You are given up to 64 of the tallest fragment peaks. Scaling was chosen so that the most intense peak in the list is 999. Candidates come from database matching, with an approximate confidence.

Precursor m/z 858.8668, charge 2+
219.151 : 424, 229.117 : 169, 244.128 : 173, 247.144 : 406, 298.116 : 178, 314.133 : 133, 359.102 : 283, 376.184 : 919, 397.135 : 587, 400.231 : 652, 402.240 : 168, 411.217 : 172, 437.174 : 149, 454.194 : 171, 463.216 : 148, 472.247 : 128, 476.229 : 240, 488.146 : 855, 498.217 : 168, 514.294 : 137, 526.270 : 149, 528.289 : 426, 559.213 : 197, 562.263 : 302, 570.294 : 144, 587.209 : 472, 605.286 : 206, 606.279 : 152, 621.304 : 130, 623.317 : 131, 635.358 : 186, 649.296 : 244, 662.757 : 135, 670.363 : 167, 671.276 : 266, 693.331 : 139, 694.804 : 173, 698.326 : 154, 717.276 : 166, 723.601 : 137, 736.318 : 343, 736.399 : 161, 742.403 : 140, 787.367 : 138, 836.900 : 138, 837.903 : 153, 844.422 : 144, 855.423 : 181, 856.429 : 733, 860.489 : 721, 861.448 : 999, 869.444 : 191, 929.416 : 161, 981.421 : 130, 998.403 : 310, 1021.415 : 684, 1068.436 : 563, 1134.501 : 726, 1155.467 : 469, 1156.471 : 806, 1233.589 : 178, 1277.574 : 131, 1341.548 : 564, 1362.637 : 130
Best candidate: FVEWSANM(+15.99)MEEEAK - 0.95
Modifications: oxidation on M8
Molecular formula: C74H109N17O26S2
Precursor mass error: +1.1 ppm
Explained intensity: 28%
Bond coverage: 7 of 13
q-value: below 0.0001
Neutral mass: 1715.719 Da
Order not shown by the fragments: F1-V2, A6-M8, E11-K14
Ion assignments: [(376.184, "b3"), (1341.548, "y11"), (1068.436, "y9"), (1155.467, "y10"), (219.151, "a2"), (247.144, "b2"), (736.318, "y6"), (562.263, "b4"), (671.276, "y11++"), (649.296, "b5"), (476.229, "y4"), (605.286, "y5"), (662.757, "y11-NH3++"), (981.421, "b8"), (621.304, "a5")]

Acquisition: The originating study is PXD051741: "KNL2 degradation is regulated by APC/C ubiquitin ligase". This sample is of Arabidopsis thaliana origin. The sample: extract: IgG bead affinity purification, in-gel tryptic digest. Enzyme: trypsin. Instrument of acquisition: maXis.